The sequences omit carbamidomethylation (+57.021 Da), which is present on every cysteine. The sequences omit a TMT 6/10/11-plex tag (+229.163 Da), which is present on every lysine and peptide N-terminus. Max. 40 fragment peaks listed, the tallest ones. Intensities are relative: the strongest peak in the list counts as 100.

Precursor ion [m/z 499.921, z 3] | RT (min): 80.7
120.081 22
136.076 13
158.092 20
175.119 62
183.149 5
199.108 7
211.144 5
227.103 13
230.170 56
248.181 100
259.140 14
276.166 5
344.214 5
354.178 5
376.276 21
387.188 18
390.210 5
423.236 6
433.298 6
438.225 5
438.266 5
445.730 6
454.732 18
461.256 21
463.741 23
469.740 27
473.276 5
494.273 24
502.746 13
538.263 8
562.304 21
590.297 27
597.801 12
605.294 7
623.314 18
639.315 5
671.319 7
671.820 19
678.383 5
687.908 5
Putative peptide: GSSEEREAFTR
P(correct): 0.99
Mods: only the fixed ones
Calculated monoisotopic mass: 1496.7422 Da
Bonds covered: 8 of 10
Protein's organism: Homo sapiens
Order taken from the database: G1-S3
Peaks accounted for: 120.081 = F immonium, 158.092 = y1-NH3, 175.119 = y1, 230.170 = tag ion, 259.140 = y2-NH3, 276.166 = y2, 390.210 = y6²⁺, 423.236 = y3, 438.225 = b6²⁺, 445.730 = y7-H2O²⁺, 454.732 = y7²⁺, 461.256 = b3, 494.273 = y4, 502.746 = b7²⁺, 538.263 = b8²⁺, 562.304 = a4, 590.297 = b4, 623.314 = y5

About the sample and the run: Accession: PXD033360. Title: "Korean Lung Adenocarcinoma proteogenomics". Material from Homo sapiens was analysed. Sample details: material: lung tissue; clinical group: never-smoker lung adenocarcinoma without EGFR or ALK alteration; extract: tryptic peptides, high-pH reversed-phase fraction, global proteome; fraction: 7. The protease used was trypsin. Note that the data were acquired on Q Exactive with HCD fragmentation.